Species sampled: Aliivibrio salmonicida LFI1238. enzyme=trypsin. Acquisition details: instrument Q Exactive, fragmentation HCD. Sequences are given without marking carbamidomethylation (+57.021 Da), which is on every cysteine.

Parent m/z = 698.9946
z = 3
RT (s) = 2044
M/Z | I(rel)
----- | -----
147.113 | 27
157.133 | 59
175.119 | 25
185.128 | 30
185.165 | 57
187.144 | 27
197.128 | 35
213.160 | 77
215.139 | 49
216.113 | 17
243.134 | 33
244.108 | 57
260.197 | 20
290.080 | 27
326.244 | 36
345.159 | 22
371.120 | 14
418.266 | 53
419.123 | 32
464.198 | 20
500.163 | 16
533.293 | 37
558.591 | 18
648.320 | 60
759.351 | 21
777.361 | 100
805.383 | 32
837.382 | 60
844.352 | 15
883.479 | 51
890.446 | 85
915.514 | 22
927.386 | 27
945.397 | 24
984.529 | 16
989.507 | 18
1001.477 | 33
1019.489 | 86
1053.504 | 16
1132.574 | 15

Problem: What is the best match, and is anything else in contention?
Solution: ALCEETGTTIEIEDDGTIK, 99%

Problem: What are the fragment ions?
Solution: 147.113: y1, 260.197: y2, 418.266: y4, 533.293: y5, 648.320: y6, 777.361: y7, 890.446: y8, 1019.489: y9, 1132.574: y10, 185.128: b2, 345.159: b3, 759.351: y7-H2O, 1001.477: y9-H2O, 844.352: b8-H2O, 945.397: b9-H2O, 157.133: a2, 187.144: int. TI-CO, 197.128: int. TI-H2O, 215.139: int. TI, 243.134: int. IE, 290.080: int. CE, 419.123: int. CEE

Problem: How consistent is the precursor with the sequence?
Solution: Calculated m/z: 698.9964; error: -2.6 ppm.

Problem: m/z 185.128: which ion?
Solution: Peak m/z 185.128 -> b2: the first 2 residues (AL), charge 1+.

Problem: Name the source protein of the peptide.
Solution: Polyribonucleotide nucleotidyltransferase (pnp, B6ENE6), residues 579 to 597.

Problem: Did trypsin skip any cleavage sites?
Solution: No.